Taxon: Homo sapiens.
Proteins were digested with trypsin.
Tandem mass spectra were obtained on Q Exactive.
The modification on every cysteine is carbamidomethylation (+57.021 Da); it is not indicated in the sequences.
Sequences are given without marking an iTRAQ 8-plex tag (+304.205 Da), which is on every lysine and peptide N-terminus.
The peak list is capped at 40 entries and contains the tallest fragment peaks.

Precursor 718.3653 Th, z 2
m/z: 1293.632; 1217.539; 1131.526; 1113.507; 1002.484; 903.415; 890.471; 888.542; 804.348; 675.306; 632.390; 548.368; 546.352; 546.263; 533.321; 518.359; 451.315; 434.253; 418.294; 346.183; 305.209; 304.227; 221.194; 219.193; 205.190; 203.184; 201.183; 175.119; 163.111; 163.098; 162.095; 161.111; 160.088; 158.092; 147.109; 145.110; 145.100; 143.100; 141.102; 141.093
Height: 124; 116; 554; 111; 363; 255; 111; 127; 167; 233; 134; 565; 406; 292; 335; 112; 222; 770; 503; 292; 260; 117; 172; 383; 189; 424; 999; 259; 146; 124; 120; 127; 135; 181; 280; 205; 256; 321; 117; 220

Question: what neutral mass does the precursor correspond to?
Neutral mass: 1434.716 Da; formula: (m/z − 1.00728) × 2.

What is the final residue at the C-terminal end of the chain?
It is arginine (R).

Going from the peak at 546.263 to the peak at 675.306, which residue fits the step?
The peaks are 129.043 apart, matching glutamate (E) with residue mass 129.043.

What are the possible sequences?
EVVEEAENGR
Posterior probability: 0.99
Close rivals: nothing close

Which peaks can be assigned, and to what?
b1: 434.253
y9: 1002.484
b2: 533.321
y5: 546.263
y3: 346.183
y1: 175.119
y8: 903.415
y6: 675.306
y1-17: 158.092
y7: 804.348
b3: 632.390
b5: 890.471

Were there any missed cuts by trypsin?
Missed cleavages: none.